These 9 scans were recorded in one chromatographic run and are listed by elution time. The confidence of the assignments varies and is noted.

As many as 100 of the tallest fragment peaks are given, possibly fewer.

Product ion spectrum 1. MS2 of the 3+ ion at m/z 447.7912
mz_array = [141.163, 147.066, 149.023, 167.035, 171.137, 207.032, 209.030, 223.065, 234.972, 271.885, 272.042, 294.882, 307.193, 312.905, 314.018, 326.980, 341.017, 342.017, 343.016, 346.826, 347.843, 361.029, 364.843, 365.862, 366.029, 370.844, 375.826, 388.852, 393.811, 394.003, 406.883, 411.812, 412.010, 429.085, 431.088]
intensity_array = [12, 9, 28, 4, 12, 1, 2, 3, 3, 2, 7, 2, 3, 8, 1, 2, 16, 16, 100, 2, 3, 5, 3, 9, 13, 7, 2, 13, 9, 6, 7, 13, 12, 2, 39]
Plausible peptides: unassigned

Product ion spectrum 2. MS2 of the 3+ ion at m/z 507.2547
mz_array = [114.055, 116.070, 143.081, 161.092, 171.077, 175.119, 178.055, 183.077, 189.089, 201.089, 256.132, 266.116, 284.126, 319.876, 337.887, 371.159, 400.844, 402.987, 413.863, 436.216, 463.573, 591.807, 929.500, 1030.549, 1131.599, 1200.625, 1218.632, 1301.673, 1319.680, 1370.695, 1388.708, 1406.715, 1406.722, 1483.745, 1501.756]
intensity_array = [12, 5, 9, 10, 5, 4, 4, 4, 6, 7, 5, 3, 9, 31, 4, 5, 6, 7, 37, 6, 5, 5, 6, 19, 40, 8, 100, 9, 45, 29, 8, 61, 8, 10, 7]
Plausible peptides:
1) (+42.01)-ASTSTTIRSHSSSR: 85%
2) something else: 15%
Formula: C59H102N22O25 | Monoisotopic mass: 1518.7386 Da | Mass error: +2.4 ppm | Order not fixed by the main ion series: I7-H10
Ions assigned: y11 = 1218.632 | y13 = 1406.715 | y12 = 1319.680 | y10 = 1131.599 | y9 = 1030.549 | b1 = 114.055 | int. ST-CO = 161.092 | b3-H2O = 284.126 | y12-H2O = 1301.673 | y13-H2O = 1388.708 | y11-H2O = 1200.625 | b2 = 201.089 | int. ST = 189.089 | y8 = 929.500 | y4 = 436.216 | int. ST-H2O = 171.077 | b4-H2O = 371.159 | y1 = 175.119 | b2-H2O = 183.077

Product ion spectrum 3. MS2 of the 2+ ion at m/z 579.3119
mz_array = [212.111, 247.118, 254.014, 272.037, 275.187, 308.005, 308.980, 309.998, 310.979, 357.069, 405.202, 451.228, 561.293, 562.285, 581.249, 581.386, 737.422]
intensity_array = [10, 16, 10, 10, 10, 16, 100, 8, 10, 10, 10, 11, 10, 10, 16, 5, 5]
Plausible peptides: unknown

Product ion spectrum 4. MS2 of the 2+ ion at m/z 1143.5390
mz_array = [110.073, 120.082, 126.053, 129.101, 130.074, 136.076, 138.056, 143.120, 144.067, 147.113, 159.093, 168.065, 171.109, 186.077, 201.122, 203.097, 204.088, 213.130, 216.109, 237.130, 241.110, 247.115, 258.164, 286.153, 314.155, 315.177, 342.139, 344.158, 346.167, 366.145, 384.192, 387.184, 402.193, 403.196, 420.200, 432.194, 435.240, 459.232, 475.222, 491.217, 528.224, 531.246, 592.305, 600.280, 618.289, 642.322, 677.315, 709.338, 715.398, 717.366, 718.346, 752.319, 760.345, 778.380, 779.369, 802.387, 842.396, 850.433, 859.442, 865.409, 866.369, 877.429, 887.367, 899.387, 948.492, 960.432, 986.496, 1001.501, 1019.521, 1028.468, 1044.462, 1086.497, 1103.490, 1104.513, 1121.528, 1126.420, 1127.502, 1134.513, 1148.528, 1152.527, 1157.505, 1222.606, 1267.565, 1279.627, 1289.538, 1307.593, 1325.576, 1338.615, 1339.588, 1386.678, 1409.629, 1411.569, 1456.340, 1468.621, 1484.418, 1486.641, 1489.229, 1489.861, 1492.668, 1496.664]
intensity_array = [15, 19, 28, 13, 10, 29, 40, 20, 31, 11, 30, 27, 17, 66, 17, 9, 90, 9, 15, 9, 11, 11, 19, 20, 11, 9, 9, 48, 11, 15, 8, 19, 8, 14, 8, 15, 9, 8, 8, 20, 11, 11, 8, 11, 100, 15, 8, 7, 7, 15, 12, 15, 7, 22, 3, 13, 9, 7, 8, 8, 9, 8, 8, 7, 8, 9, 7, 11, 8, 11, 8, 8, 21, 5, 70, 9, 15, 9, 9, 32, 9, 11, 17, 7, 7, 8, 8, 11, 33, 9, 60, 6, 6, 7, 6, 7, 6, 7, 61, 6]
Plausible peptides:
1) YAAGSVQSLAADSSNFVPTHTY: 90%
Formula: C101H148N26O35 | Monoisotopic mass: 2285.0600 Da | Mass error: +1.5 ppm | Order not fixed by the main ion series: Y1-Q7, S8-L9, S13-F16, P18-T19, H20-Y22
Ions assigned: y5 = 618.289 | y13 = 1409.629 | y10 = 1152.527 | Imm-Y = 136.076 | Imm-F = 120.082 | y11 = 1267.565 | b5-H2O = 432.194 | Imm-H = 110.073 | y6 = 717.366 | b6-H2O = 531.246 | y12 = 1338.615 | y5-H2O = 600.280 | b11-H2O = 1001.501 | int. VPTH = 435.240 | y8-H2O = 960.432 | b12 = 1134.513 | b9-H2O = 859.442 | b9 = 877.429 | b21-NH3 2+ = 1044.462 | y3-H2O = 402.193 | y3 = 420.200 | b7 = 677.315 | b10 = 948.492 | b11 = 1019.521

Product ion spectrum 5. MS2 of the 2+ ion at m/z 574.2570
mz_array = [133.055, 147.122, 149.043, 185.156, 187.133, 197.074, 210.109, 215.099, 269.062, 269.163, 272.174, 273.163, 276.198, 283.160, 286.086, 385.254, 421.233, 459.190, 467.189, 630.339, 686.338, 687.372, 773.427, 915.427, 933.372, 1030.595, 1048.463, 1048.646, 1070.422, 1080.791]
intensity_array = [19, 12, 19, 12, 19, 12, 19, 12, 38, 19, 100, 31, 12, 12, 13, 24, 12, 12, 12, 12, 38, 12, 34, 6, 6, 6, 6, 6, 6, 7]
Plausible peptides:
1) VDC(+57.02)SGEDIPR: 95%
Formula: C45H74N14O19S | Monoisotopic mass: 1146.4975 Da | Mass error: +1.7 ppm | Order not fixed by the main ion series: C3-S4, G5-D7, P9-R10
Ions assigned: y2 = 272.174 | y6 = 686.338 | y3 = 385.254 | b2 = 215.099 | y8 2+ = 467.189 | y8-H2O = 915.427 | y8 = 933.372 | y9 = 1048.463

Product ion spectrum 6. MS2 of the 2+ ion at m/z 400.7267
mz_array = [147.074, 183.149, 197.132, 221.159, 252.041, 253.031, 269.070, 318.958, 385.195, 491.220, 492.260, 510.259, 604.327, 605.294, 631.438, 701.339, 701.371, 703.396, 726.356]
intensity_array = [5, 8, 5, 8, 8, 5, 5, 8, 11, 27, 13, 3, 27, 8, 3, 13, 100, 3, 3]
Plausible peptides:
1) VPLGC(+57.02)VR: 60%
2) something else: 40%
Ions assigned: y6 = 701.371 | y5 = 604.327 | b2 = 197.132

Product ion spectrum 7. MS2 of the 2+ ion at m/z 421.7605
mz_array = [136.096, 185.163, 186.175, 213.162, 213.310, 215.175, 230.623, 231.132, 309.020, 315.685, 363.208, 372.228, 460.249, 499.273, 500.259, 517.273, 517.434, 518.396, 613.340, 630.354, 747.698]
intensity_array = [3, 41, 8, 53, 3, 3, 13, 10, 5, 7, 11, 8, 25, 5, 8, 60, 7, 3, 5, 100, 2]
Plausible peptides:
1) VLLGPSTR: 85%
2) something else: 15%
Formula: C37H67N11O11 | Monoisotopic mass: 841.5022 Da | Mass error: +5.1 ppm | Order not fixed by the main ion series: S6-R8
Ions assigned: y6 = 630.354 | y5 = 517.273 | b2 = 213.162 | a2 = 185.163 | y4 = 460.249 | y4 2+ = 230.623 | y3 = 363.208 | y7 2+ = 372.228 | y5-NH3 = 500.259 | y6 2+ = 315.685 | y5-H2O = 499.273 | y6-NH3 = 613.340

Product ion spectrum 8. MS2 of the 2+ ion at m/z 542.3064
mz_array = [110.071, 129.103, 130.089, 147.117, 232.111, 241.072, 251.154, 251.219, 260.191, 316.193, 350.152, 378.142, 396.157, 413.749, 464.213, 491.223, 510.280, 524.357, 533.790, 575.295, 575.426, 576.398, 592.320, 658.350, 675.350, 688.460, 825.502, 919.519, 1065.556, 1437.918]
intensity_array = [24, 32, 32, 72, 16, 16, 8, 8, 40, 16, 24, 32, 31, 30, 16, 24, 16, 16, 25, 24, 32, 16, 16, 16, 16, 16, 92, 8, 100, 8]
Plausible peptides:
1) EEHLTTLLK: 90%
Formula: C48H82N12O16 | Monoisotopic mass: 1082.5972 Da | Mass error: +1.0 ppm | Order not fixed by the main ion series: L4-L7
Ions assigned: y7 = 825.502 | y1 = 147.117 | y2 = 260.191 | y1-H2O = 129.103 | y1-NH3 = 130.089 | b3-H2O = 378.142 | b3 = 396.157 | precursor-NH3 2+ = 533.790 | Imm-H = 110.071 | b4-H2O = 491.223 | y6 = 688.460 | int. HL = 251.154 | b8-H2O = 919.519

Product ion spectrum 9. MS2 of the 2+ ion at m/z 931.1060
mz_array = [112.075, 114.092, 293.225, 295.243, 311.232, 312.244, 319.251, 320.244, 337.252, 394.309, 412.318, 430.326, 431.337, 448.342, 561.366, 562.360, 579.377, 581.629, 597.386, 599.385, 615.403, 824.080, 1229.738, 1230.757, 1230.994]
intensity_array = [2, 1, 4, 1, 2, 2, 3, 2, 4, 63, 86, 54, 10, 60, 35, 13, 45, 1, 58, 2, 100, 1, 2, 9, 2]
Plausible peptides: no peptide assigned

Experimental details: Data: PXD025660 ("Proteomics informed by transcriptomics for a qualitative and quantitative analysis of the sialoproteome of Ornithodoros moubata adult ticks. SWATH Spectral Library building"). The sample originates from Ornithodoros moubata. The study characterises the saliva proteome of adult female and male Ornithodoros moubata soft ticks to find candidate antigens for anti-tick vaccines. Three biological replicate saliva pools per sex were analysed by DDA LC-MS/MS and SWATH-MS, with a pooled sample used to build the SWATH spectral library. This dataset holds the library-building run. Recorded for this sample: material: saliva; time: adult, newly moulted, 4 months old; treatment: pilocarpine-stimulated salivation. The protease used was trypsin. Which instrument? TripleTOF 6600.